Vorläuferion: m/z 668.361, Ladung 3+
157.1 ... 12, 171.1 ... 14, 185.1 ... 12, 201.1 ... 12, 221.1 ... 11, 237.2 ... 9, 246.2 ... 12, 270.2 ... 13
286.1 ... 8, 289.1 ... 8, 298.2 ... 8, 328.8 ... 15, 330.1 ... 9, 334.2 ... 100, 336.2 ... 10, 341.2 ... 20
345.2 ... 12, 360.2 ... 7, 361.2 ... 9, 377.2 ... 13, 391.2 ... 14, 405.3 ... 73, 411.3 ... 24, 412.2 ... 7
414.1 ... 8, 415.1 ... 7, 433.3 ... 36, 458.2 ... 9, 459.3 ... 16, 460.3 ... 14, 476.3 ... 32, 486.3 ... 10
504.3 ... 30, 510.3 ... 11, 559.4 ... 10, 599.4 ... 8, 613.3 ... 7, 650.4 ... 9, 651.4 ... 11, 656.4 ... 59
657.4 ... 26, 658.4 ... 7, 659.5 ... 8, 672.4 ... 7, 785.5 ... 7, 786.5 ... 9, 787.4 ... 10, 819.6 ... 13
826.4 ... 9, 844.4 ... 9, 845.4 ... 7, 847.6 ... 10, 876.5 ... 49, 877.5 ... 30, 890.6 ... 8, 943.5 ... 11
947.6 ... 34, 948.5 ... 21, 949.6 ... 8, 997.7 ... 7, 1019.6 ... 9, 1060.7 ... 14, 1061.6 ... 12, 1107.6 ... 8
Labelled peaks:
y2 +VK	246.2
y3 +D	361.2
y4 +V	460.3
y5 +V	559.4
y6 +P	656.4
y6^2	328.8
y7 +Y	819.6
y8 +G	876.5
y9 +A	947.6
y10 +L	1060.7
b2 +GV	157.1
b3 +E	286.1
b5 +EA	486.3
b6 +L	599.4
b8 +TS	787.4
b9 +G	844.4
b10 +V	943.5
b9-18	826.4
a5	458.2
a7	672.4
y6 13C	657.4
y8 13C	877.5
y9 13C	948.5
Suggested sequence: GVEEALTSGVLAGYPVVDVK 99%
Elemental formula: C90H147N21O30; Matched intensity: 38%; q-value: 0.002; Precursor neutral mass: 2002.061 Da; Order not shown by the fragments: G1-V2, E4-A5, T7-S8, V19-K20

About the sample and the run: Experimental condition: organism: enrichment culture (Acetobacterium wieringae and Comamonas sp.); material: cells; medium: H2/bicarbonate minimal medium; treatment: no isoprene; time: 10 days. The digesting enzyme was trypsin. Spectra were recorded on Orbitrap Fusion Lumos using HCD fragmentation. MS2 resolution: low (0.5 m/z tolerance).